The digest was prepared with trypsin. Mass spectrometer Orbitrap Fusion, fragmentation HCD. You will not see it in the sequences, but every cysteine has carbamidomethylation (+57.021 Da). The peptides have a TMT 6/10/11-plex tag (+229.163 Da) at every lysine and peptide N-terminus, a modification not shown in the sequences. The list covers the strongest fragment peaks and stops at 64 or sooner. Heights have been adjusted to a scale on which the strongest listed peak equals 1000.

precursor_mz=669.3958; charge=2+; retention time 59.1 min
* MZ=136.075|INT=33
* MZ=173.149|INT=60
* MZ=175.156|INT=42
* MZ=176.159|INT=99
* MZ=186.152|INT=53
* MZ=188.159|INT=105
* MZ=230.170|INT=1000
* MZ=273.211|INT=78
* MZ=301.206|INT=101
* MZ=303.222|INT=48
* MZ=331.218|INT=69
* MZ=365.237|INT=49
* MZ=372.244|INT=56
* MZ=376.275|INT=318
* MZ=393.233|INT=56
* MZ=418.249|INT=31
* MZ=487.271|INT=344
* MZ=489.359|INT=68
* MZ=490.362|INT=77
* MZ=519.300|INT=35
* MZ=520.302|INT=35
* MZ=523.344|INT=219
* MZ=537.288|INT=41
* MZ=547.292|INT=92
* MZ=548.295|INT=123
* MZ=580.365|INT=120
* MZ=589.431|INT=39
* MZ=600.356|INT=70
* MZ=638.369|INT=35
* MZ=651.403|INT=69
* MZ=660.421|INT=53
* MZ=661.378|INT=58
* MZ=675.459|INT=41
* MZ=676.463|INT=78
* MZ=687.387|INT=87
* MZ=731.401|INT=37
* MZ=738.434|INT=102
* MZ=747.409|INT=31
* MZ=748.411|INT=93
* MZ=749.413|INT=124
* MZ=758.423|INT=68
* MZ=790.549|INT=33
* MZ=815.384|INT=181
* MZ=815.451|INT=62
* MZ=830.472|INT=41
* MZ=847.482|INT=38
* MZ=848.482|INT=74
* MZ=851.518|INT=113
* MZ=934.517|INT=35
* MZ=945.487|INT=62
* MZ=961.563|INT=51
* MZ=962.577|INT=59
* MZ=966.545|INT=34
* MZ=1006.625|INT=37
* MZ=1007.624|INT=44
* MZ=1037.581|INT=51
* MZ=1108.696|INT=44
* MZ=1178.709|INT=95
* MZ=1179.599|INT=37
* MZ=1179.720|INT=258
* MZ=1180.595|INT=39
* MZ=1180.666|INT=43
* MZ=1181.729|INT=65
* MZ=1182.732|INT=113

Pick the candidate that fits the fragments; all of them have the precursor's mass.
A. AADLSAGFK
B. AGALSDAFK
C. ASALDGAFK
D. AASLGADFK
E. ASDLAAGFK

The answer is A.

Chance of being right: 0.99
Annotated peaks: {"230.170": "tag ion", "487.271": "b3", "376.275": "y1", "523.344": "y2", "580.365": "y3", "851.518": "y6", "738.434": "y5", "301.206": "b1", "687.387": "b5", "273.211": "a1", "600.356": "b4", "651.403": "y4", "758.423": "b6", "815.451": "b7", "372.244": "b2", "1037.581": "y8", "966.545": "y7"}